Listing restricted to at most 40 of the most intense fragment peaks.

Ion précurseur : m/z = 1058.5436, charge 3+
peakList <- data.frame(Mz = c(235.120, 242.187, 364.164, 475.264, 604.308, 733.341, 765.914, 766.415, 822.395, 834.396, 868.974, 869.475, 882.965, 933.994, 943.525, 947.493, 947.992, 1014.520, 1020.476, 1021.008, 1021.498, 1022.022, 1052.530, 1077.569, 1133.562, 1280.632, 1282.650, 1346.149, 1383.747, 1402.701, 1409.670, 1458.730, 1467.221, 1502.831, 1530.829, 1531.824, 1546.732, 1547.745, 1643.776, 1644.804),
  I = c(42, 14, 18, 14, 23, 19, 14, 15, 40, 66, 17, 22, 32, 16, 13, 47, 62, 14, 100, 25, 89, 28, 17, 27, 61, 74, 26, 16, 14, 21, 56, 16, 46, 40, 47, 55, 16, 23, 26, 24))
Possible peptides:
1. IKELESSRPVE(+14.02)TFPHEFLWTEEVNSR - 65%
2. IKELE(+14.02)SSRPVETFPHEFLWTEEVNSR - 10%
3. IKE(+14.02)LESSRPVETFPHEFLWTEEVNSR - 10%
Protein match: PH domain-containing protein DDB_G0275795 (DDB_G0275795, Q1ZXL0)
Matched peaks (best match):
* 235.120 = int PH
* 242.187 = b2
* 364.164 = int PHE
* 475.264 = y4
* 604.308 = y5
* 733.341 = y6
* 765.914 = b13^2
* 766.415 = b13^2 13C
* 822.395 = y13^2
* 834.396 = y7
* 882.965 = b15^2
* 943.525 = b8
* 947.493 = b16^2
* 947.992 = b16^2 13C
* 1020.476 = y8
* 1052.530 = precursor-H2O^3
* 1077.569 = b18^2
* 1133.562 = y9
* 1280.632 = y10
* 1383.747 = b12
* 1409.670 = y11
* 1502.831 = a13
* 1530.829 = b13
* 1531.824 = b13 13C
* 1546.732 = y12
* 1547.745 = y12 13C
* 1643.776 = y13

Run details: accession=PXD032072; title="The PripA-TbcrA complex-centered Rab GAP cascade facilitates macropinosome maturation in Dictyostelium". Sample organism: Dictyostelium discoideum. Digestion: trypsin. Spectra were recorded on Q Exactive using HCD fragmentation.